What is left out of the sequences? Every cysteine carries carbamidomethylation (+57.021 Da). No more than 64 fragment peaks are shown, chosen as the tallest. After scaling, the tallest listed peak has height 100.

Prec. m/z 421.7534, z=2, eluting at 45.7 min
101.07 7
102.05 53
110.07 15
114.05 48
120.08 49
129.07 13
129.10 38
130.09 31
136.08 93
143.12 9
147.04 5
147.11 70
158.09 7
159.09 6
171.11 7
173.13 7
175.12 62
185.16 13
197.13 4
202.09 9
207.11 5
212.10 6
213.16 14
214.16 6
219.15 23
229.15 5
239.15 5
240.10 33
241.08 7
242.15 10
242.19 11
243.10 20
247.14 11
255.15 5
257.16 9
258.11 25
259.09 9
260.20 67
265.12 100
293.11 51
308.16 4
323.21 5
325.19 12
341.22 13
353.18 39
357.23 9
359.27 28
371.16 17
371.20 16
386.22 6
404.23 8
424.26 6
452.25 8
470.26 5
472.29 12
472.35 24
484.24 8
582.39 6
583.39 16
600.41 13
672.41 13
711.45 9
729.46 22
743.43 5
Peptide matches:
1. (+42.01)-AEQLVLK, 99%
Elemental formula: C38H67N9O12 | Precursor error: +1.6 ppm | Matched intensity: 44% | Bond coverage: 6 of 6 | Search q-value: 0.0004 | Order not fixed by the main ion series: none
Fragment annotation: 101.07 -> Imm-Q, 102.05 -> Imm-E, 114.05 -> b1, 129.10 -> y1-H2O, 130.09 -> y1-NH3, 147.11 -> y1, 242.19 -> y2-H2O, 243.10 -> b2, 260.20 -> y2, 341.22 -> internal QLV, 353.18 -> internal EQL-H2O, 359.27 -> y3, 371.16 -> b3, 371.20 -> internal EQL, 470.26 -> internal EQLV, 472.35 -> y4, 484.24 -> b4, 583.39 -> y5-NH3, 600.41 -> y5, 711.45 -> y6-H2O, 729.46 -> y6

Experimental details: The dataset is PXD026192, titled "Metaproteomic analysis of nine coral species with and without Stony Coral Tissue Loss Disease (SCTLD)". Experimental condition: organism: Meandrina meandrites; material: coral nubbin (tissue with skeleton). The proteins were cleaved with trypsin. Data acquired on Orbitrap Fusion Lumos.